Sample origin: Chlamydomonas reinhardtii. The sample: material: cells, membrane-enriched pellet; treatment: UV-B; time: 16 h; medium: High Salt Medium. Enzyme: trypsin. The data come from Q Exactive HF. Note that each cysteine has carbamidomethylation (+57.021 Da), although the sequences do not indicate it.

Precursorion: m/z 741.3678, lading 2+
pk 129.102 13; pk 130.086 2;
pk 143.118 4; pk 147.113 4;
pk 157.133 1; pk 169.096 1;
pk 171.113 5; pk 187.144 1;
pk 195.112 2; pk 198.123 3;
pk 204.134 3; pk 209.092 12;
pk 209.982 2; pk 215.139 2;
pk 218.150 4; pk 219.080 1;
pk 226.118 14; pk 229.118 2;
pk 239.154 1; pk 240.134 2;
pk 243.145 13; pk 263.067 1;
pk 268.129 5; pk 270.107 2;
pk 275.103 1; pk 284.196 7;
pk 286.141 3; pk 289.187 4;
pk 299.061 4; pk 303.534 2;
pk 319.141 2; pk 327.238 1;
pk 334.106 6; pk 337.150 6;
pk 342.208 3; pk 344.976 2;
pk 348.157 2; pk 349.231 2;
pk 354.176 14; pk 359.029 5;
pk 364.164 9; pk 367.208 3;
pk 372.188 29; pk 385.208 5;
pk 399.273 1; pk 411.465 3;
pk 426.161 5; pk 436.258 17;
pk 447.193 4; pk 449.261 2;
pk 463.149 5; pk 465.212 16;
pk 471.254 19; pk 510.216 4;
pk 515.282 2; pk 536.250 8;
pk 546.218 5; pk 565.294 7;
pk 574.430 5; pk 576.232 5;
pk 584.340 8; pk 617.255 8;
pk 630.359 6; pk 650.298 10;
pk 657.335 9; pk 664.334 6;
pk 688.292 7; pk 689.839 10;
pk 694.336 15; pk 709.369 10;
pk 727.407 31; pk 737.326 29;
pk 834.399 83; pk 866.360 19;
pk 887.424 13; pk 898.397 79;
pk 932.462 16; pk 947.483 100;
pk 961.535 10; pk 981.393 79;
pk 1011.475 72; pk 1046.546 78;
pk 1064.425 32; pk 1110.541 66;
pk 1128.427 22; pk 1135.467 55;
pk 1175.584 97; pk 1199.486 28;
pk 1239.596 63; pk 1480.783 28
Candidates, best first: {"NKEVIGM(+15.99)EEFAAK": 0.99}
Formula: C64H104N16O22S
Calculated monoisotopic mass: 1480.7232 Da
Share of listed intensity explained: 52%
Bonds covered: 10 of 12
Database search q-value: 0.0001
Source protein: Uncharacterized protein (CHLRE_03g200250v5, A8IXQ5)
Protein's organism: Chlamydomonas reinhardtii
Measured neutral mass: 1480.721 Da
Peak labels: y1-H2O (129.10); y1-NH3 (130.09); y1 (147.11); y2 (218.15); b2-NH3 (226.12); b2 (243.15); y3 (289.19); GM(+15.99)E internal (334.11); EFA internal (348.16); b3-H2O (354.18); b3 (372.19); y4 (436.26); IGM(+15.99)E internal (447.19); GM(+15.99)EE internal (463.15); b4 (471.25); y5 (565.29); b5 (584.34); y6 (694.34); p-CH4SO²⁺ (709.37); y8-CH4SO (834.40); y8 (898.40); y9-CH4SO (947.48); y9 (1011.48); y10-CH4SO (1046.55); y10 (1110.54); y11 (1239.60)
Further peaks fit a co-eluting peptide: GILAM(+15.99)DESNATCGK, charge 2, m/z 741.83; its peaks: b2 (171.11); y2 (204.13); b3 (284.20); y3 (364.16); y4 (465.21); y5 (536.25); y7 (737.33); y9 (981.39); y10 (1128.43)